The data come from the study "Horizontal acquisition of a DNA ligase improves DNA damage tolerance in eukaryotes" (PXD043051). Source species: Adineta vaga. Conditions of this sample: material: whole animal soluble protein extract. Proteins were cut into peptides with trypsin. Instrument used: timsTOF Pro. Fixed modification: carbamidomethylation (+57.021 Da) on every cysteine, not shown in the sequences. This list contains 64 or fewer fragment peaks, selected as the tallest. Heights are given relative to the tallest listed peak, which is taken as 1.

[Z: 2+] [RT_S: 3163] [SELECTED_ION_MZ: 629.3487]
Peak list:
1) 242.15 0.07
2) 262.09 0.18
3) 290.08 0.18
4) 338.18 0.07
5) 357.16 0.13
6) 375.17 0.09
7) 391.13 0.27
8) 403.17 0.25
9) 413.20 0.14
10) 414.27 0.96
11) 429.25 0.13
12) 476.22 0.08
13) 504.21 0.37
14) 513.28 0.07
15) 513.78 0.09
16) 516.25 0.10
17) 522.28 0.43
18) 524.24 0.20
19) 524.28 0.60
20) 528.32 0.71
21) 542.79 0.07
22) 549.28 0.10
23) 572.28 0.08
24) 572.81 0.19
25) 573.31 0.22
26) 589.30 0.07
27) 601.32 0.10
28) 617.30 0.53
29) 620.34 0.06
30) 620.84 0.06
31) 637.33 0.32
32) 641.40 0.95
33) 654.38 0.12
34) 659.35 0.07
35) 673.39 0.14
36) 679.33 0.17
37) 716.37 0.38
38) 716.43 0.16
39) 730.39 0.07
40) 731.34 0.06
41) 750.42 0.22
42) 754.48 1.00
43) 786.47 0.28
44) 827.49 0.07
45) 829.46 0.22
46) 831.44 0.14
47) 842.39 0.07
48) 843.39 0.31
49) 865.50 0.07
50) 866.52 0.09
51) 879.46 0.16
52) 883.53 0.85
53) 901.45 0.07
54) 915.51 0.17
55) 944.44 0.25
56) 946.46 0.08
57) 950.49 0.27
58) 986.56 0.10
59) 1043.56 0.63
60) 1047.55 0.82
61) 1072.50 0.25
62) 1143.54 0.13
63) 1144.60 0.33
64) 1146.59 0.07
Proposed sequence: ITCEIINPLGK
Estimated confidence: confident, 99%
Mods: only the fixed ones | Formula: C55H96N14O17S | Calculated monoisotopic mass: 1256.6799 Da | Precursor mass error: +2.4 ppm | Bonds covered: 7 of 10 | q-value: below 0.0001 | Precursor neutral mass: 1256.683 Da
Matched peaks:
  262.09 internal-TC
  290.08 internal-CE
  357.16 b(3)-H2O
  391.13 internal-TCE
  403.17 internal-CEI
  414.27 y(4)
  476.22 a(4)
  504.21 b(4)
  513.28 y(9)-H2O^2
  513.78 y(9)-H2O^2 isotope
  516.25 internal-CEII
  522.28 y(9)^2
  528.32 y(5)
  572.81 y(10)^2
  573.31 y(10)^2 isotope
  589.30 a(5)
  617.30 b(5)
  620.34 precursor-H2O^2
  620.84 precursor-NH3^2
  641.40 y(6)
  730.39 b(6)
  754.48 y(7)
  883.53 y(8)
  1043.56 y(9)
  1144.60 y(10)